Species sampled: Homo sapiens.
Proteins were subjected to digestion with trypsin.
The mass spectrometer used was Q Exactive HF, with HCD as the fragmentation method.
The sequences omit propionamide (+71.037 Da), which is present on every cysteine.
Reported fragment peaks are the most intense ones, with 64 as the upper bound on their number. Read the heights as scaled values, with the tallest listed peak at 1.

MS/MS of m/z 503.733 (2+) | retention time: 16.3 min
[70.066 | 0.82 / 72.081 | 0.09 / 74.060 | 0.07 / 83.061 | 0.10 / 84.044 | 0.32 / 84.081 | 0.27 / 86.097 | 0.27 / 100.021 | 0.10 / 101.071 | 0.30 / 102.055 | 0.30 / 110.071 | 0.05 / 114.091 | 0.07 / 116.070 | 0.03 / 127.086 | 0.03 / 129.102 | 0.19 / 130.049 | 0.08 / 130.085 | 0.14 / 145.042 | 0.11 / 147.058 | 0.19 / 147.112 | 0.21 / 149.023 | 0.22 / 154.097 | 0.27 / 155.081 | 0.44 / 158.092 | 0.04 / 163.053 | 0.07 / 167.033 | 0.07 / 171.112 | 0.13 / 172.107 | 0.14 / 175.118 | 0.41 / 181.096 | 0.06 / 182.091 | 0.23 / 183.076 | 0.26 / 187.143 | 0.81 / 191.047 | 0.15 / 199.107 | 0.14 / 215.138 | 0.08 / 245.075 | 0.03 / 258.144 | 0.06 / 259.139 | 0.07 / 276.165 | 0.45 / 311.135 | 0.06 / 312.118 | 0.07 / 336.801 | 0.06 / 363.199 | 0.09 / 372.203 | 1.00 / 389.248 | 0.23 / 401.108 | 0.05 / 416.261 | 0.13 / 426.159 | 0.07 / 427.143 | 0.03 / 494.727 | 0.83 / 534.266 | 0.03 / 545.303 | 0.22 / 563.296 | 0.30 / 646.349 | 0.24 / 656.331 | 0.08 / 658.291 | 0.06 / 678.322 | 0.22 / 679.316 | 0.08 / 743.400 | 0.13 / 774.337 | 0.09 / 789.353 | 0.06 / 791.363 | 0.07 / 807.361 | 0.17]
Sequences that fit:
- QAEDCITR	high
Molecular formula: C39H67N13O16S
Explained intensity: 40%
Protein: Glutathione S-transferase LANCL1 (LANCL1, O43813)
Stretches of unproven order: Q1-A2
Ion assignments: y1 175.118, y2 276.165, y3 389.248, y4 563.296, y5 678.322, y6 807.361, y1-NH3 158.092, y2-NH3 259.139, y6-H2O 789.353, b2-H2O 182.091, b2-NH3 183.076, b3-H2O 311.135, b3-NH3 312.118, b4-H2O 426.159, b4-NH3 427.143, a1 101.071, a2 172.107, prec-H2O++ 494.727, imm(T) 74.060, imm(E-H2O) 84.044, imm(L/I) 86.097, imm(E) 102.055